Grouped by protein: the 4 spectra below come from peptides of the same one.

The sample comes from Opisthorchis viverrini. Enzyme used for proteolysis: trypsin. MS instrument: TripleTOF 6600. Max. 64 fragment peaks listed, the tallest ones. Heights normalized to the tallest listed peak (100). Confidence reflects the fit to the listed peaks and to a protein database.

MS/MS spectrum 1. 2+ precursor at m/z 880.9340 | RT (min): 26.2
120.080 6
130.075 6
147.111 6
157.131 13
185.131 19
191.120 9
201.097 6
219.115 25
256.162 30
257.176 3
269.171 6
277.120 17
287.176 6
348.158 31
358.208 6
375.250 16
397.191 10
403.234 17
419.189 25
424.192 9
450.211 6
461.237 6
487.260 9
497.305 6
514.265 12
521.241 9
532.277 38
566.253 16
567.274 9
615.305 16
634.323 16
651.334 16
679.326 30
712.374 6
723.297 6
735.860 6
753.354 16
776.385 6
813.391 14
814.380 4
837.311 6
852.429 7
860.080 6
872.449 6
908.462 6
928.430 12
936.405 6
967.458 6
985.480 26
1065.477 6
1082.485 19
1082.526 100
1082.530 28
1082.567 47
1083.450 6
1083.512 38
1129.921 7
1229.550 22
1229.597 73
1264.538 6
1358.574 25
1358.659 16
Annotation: 120.080 = immonium F | 147.111 = y1 | 157.131 = a2 | 185.131 = b2 | 191.120 = internal AF-CO | 219.115 = internal AF | 256.162 = b3 | 277.120 = internal FE | 348.158 = internal AFE | 403.234 = b4 | 424.192 = internal FEF | 461.237 = internal LAFE | 514.265 = b5-H2O | 521.241 = internal FEFP | 532.277 = b5 | 615.305 = y11++ | 679.326 = b6 | 712.374 = y6 | 753.354 = y13++ | 776.385 = b7 | 813.391 = y7 | 872.449 = parent-NH3++ | 928.430 = y8 | 967.458 = y9-H2O | 985.480 = y9 | 1065.477 = y10-NH3 | 1082.526 = y10 | 1229.597 = y11 | 1264.538 = b12 | 1358.659 = y12
Likeliest peptide: ALAFEFPGDTNTHNVK 99%

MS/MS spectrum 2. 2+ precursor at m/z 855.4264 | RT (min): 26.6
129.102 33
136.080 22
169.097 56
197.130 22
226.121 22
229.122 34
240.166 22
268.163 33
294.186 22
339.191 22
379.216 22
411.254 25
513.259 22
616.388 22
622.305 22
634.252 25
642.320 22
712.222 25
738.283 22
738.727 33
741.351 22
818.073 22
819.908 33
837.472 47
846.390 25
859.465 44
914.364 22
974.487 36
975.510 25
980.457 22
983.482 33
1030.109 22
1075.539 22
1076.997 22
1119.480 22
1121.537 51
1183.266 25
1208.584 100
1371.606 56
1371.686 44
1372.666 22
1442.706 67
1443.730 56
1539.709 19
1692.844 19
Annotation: 169.097 = b2 | 197.130 = internal PV | 240.166 = a3 | 268.163 = b3 | 339.191 = b4 | 616.388 = y5 | 819.908 = y14++ | 846.390 = parent-H2O++ | 859.465 = y7 | 974.487 = y8 | 980.457 = b9 | 1121.537 = y9 | 1208.584 = y10 | 1371.686 = y11 | 1442.706 = y12 | 1443.730 = y12 isotope
Likeliest peptide: APVAYSFDENLQTVR 99%

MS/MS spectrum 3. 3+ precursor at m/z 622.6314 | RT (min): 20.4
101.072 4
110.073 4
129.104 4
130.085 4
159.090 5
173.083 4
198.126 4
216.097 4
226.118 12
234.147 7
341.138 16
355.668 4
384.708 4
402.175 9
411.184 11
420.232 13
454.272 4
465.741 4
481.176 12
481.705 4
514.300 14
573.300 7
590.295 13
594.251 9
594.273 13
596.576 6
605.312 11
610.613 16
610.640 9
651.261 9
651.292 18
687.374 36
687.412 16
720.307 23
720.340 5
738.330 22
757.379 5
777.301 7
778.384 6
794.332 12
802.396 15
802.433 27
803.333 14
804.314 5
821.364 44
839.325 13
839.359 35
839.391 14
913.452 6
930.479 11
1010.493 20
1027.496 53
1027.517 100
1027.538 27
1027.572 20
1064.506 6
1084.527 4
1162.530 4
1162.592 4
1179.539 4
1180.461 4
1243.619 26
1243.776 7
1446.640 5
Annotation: 101.072 = immonium Q | 110.073 = immonium H | 129.104 = y1-H2O | 130.085 = y1-NH3 | 159.090 = immonium W | 198.126 = internal PQ-CO | 226.118 = internal PQ | 234.147 = y2 | 411.184 = b8-H2O++ | 420.232 = y3 | 465.741 = y8++ | 481.176 = b4 | 573.300 = y5-NH3 | 594.273 = b5 | 651.292 = b6 | 687.374 = y6 | 720.307 = b7-H2O | 738.330 = b7 | 802.396 = y7 | 821.364 = b8-H2O | 839.359 = b8 | 913.452 = y8-NH3 | 930.479 = y8 | 1010.493 = y9-NH3 | 1027.517 = y9 | 1064.506 = b10 | 1162.530 = b11-NH3 | 1179.539 = b11 | 1446.640 = b14
Likeliest peptide: NHNDLGSTPQDPAVWSK 99%

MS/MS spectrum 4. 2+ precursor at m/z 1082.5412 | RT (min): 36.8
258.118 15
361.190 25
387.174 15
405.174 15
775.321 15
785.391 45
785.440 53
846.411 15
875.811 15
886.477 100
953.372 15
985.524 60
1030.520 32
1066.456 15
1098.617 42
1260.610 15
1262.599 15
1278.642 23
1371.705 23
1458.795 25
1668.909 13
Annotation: 258.118 = b2 | 361.190 = y3 | 387.174 = b3-H2O | 405.174 = b3 | 775.321 = b7-H2O | 785.391 = y7 | 886.477 = y8 | 953.372 = b8 | 985.524 = y9 | 1066.456 = b9 | 1098.617 = y10 | 1260.610 = b11-H2O | 1278.642 = b11 | 1371.705 = y12 | 1458.795 = y13
Likeliest peptide: EQFMLGSC[+57.0215]ILVTPVLDEGR 99%

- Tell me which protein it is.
  Glycosyl hydrolase, family 31 (X801_01528, A0A1S8X760).

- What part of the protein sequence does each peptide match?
  NHNDLGSTPQDPAVWSK (402-418), ALAFEFPGDTNTHNVK (455-470), EQFMLGSCILVTPVLDEGR (471-489), APVAYSFDENLQTVR (644-658).

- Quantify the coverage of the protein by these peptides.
  67 of the 677 residues, or 10%.